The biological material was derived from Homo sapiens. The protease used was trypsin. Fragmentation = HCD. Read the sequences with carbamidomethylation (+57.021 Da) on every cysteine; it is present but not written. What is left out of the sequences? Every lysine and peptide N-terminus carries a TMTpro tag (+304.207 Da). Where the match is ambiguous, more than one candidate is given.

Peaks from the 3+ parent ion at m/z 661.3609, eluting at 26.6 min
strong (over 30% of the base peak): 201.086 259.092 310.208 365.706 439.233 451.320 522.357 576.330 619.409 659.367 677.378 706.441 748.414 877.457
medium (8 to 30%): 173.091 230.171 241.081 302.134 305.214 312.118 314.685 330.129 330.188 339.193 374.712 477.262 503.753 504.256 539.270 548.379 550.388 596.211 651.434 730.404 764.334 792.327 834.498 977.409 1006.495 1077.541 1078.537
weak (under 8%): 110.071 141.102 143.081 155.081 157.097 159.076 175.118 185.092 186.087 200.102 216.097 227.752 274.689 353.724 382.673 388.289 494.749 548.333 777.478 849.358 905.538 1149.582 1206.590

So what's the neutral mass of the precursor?
It comes to 1981.061 Da, via (m/z − 1.00728) × 3.

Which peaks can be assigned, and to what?
y1 +K: 451.320
y2 +A: 522.357
y3 +P: 619.409
y3^2: 310.208
y4 +S: 706.441
y4^2: 353.724
y5 +A: 777.478
y6 +G: 834.498
y7 +A: 905.538
b2 +GD: 477.262
b3 +V: 576.330
b4 +T: 677.378
b5 +A: 748.414
b6 +E: 877.457
b7 +E: 1006.495
b8 +A: 1077.541
b4-H2O: 659.367
b5-H2O: 730.404
a3: 548.333
int. AA: 143.081
int. TA-H2O: 155.081
int. SP-CO: 157.097
int. AS: 159.076
int. TA: 173.091
int. SP: 185.092
int. AAG: 200.102
int. AE: 201.086
int. GAS: 216.097
int. EE-H2O: 241.081
int. EE: 259.092
int. TAE: 302.134
int. AEE-H2O: 312.118
int. AEE: 330.129
tag ion: 305.214
b8 isotope: 1078.537

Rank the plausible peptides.
GDVTAEEAAGASPAK - very strong, 99%

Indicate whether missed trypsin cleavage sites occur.
None were missed.

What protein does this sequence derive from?
MARCKS-related protein (MARCKSL1, P49006), residues 11 to 25.